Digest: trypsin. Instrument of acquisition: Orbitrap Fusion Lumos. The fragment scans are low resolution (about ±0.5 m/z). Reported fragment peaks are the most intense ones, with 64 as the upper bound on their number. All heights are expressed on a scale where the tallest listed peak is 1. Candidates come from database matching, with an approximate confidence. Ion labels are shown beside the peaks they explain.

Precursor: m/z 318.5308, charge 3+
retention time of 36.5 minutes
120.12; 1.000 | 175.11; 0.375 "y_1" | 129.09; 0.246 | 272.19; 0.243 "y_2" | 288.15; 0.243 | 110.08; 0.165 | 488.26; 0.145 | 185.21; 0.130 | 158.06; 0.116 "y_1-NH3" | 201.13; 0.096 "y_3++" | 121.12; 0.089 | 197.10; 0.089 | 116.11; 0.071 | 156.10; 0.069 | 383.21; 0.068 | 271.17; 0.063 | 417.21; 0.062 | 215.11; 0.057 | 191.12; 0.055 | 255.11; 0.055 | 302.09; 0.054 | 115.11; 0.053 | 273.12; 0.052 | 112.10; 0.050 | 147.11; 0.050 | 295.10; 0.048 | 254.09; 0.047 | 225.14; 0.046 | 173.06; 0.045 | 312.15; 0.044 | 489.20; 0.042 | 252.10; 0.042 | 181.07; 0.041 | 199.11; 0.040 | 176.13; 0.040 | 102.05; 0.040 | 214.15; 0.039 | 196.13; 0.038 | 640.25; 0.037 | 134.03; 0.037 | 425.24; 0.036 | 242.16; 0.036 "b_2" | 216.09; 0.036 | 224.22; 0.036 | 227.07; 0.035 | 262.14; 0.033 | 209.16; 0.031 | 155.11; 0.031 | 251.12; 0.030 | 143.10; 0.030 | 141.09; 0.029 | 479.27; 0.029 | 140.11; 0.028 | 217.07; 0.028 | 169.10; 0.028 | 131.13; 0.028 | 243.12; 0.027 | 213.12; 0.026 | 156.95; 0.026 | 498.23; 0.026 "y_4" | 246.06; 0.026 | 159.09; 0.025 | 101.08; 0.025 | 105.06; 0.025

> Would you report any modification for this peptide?
No, none to report.

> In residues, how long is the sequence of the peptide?
Residues: 8.

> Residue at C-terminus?
Arginine, i.e. R.

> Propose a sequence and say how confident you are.
LKITPEPR (very likely)

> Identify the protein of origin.
UPF0301 protein YqgE (yqgE, Q8XCW1), residues 55 to 62.

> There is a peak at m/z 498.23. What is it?
mz=498.23; ion=y_4; description=the last 4 residues (PEPR), charge 1+

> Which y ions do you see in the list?
y1, y2, y3 and y4.

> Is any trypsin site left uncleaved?
Missed cleavage count: 1; located after K2.